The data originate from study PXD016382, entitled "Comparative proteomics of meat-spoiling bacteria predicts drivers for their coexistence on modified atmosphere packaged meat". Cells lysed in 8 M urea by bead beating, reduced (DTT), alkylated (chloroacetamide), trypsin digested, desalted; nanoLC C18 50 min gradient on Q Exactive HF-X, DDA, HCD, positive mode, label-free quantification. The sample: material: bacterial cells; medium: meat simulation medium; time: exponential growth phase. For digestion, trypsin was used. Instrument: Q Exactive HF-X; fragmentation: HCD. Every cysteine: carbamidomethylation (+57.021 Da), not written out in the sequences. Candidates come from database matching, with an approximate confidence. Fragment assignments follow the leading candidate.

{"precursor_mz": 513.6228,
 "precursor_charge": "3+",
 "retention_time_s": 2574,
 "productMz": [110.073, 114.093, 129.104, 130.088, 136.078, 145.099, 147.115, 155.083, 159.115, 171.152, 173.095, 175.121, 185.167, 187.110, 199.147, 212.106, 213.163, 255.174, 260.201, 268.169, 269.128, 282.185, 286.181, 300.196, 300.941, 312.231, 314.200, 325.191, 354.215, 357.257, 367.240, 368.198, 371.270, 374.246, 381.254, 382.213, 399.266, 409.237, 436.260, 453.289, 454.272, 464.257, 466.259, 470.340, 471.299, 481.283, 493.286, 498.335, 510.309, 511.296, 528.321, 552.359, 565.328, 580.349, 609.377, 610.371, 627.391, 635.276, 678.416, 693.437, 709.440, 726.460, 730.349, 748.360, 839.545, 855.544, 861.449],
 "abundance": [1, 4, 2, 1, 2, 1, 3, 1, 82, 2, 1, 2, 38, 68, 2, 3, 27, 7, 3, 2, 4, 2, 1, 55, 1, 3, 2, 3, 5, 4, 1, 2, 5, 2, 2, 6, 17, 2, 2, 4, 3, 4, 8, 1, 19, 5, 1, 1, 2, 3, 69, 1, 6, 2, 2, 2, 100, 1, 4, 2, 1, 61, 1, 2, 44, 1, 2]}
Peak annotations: 175.121: y1, 409.237: y3, 466.259: y4, 565.328: y5, 678.416: y6, 748.360: b7, 861.449: b8, 730.349: b7-H2O, 110.073: imm. H, 136.078: imm. Y
Candidate peptides: {"IPTEGSYILVGPHR": "90%"}
Elemental formula: C70H111N19O20
Error: +13.8 ppm
Share of listed intensity explained: 4%
Bond coverage: 6 of 13
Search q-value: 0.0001
Observed mass: 1537.847 Da
Likely also present: SVIVVGPNLK (2+), giving 147.115: y1, 187.110: b2, 260.201: y2, 300.196: b3, 374.246: y3, 399.266: b4, 471.299: y4, 498.335: b5, 528.321: y5, 627.391: y6, 726.460: y7, 839.545: y8